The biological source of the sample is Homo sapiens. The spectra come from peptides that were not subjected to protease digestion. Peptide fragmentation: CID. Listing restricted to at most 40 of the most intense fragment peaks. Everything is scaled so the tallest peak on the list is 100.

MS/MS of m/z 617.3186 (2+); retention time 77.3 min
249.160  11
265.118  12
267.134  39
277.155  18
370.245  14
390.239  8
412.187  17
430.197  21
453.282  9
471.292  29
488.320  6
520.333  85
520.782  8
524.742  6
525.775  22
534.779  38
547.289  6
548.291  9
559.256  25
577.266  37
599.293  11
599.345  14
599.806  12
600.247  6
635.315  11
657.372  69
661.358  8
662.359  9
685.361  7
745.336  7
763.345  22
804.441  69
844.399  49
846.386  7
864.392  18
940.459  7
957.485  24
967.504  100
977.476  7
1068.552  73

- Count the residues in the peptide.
  Peptide length = 9 residues.

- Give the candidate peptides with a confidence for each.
  KQLTWFYTF [99%]

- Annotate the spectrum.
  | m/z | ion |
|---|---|
| 267.134 | y2 |
| 430.197 | y3 |
| 577.266 | y4 |
| 763.345 | y5 |
| 864.392 | y6 |
| 977.476 | y7 |
| 370.245 | b3 |
| 471.292 | b4 |
| 657.372 | b5 |
| 804.441 | b6 |
| 967.504 | b7 |
| 1068.552 | b8 |
| 534.779 | b8++ |
| 412.187 | y3-H2O |
| 559.256 | y4-H2O |
| 745.336 | y5-H2O |
| 846.386 | y6-H2O |
| 453.282 | b4-H2O |
| 525.775 | b8-H2O++ |
| 265.118 | int(YT) |
| 548.291 | int(LTWF) |

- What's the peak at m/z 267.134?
  What appears at m/z 267.134 is y2, namely the last 2 residues (TF), charge 1+.

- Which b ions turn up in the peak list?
  b3, b4, b5, b6, b7 and b8.

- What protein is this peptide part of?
  CD48 antigen (CD48, P09326), residues 54 to 62.

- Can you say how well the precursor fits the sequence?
  m/z calculated: 617.3188. Resulting error: -0.3 ppm.